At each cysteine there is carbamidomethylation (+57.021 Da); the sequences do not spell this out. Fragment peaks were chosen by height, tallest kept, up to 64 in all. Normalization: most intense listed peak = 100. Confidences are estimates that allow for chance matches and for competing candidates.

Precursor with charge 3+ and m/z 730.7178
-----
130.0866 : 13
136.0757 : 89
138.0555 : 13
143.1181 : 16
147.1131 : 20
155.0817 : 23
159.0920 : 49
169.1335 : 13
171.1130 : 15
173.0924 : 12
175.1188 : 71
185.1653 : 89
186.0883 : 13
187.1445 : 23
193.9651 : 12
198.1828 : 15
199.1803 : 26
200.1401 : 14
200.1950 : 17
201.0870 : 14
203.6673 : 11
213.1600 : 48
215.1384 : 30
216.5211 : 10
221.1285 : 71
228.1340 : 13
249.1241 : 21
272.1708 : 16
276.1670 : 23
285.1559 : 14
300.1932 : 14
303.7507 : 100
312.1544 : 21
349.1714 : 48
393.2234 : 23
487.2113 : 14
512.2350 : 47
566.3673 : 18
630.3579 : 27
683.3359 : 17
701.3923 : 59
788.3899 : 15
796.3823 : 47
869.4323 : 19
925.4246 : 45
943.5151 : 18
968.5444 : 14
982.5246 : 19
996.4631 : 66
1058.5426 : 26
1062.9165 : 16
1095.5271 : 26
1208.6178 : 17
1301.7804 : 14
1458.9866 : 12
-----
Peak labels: 147.1131 y1 +K, 349.1714 y3 +SD, 512.2350 y4 +Y, 796.3823 y7 +GNL, 925.4246 y8 +E, 996.4631 y9 +A, 1095.5271 y10 +V, 1208.6178 y11 +L, 213.1600 b2 +VL, 300.1932 b3 +S, 869.4323 b9, 982.5246 b10 +I, 130.0866 y1-NH3, 185.1653 a2, 285.1559 GNI internal, 312.1544 PVD internal, 136.0757 Imm-Y
Sequence: VLSPVDSGNILVAEGNLYSDK
Confidence: 99%
Molecular formula: C96H156N24O34 | Monoisotopic mass: 2189.1216 Da | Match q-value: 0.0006 | Protein match: Spectrin beta chain (SPTB, A0A3Q2HTV6) | Precursor neutral mass: 2189.132 Da | Order taken from the database: V1-L2, P4-N9, G15-L17, S19-D20

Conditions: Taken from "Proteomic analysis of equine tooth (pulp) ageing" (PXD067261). Sample organism: Equus caballus. Label-free proteomics of horse cheek tooth dental pulp to characterise protein changes with ageing and dental disease. Teeth came from mature adult, old healthy and diseased (apical infection) horses, with old healthy teeth as age-matched controls for disease. Sample conditions: material: dental pulp of cheek tooth; extract: guanidine hydrochloride extract. Protein cleavage by trypsin. The mass spectrometer used for acquisition was Q Exactive HF.